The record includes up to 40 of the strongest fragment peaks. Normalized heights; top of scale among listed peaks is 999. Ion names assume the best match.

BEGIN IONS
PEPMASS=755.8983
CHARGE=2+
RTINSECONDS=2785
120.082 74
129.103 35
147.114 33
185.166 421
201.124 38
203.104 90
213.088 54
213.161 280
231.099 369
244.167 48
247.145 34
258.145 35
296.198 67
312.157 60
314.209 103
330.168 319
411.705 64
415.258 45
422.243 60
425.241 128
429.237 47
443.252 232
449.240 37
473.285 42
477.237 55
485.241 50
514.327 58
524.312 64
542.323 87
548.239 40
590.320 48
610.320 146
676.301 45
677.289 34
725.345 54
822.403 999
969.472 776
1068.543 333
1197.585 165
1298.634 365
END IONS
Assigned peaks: 147.11 = y1 | 422.24 = y3 | 610.32 = y5 | 725.35 = y6 | 822.40 = y7 | 411.71 = y7++ | 969.47 = y8 | 485.24 = y8++ | 1068.54 = y9 | 1197.59 = y10 | 1298.63 = y11 | 213.16 = b2 | 314.21 = b3 | 443.25 = b4 | 542.32 = b5 | 129.10 = y1-H2O | 258.15 = y2-NH3 | 296.20 = b3-H2O | 425.24 = b4-H2O | 524.31 = b5-H2O | 185.17 = a2 | 415.26 = a4 | 514.33 = a5 | 201.12 = internal VT | 203.10 = internal TE-CO | 213.09 = internal PD | 231.10 = internal TE | 247.15 = internal VF | 312.16 = internal VTE-H2O | 330.17 = internal VTE | 429.24 = internal VTEV | 477.24 = internal TEVF | 548.24 = internal PDSTF | 676.30 = internal PDSTFQ | 120.08 = imm F
Leading candidate: LVTEVFPDSTFQK [0.99]
Mods: none | Molecular formula: C70H107N15O22 | Calculated mass: 1509.7715 Da | From protein: Enoyl-CoA delta isomerase 2 (ECI2, O75521) | Organism: Homo sapiens | Measured neutral mass: 1509.782 Da | Order taken from the database: L1-V2, S9-T10, F11-Q12

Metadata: The sample analysed here came from Homo sapiens. How were the ions fragmented? By HCD.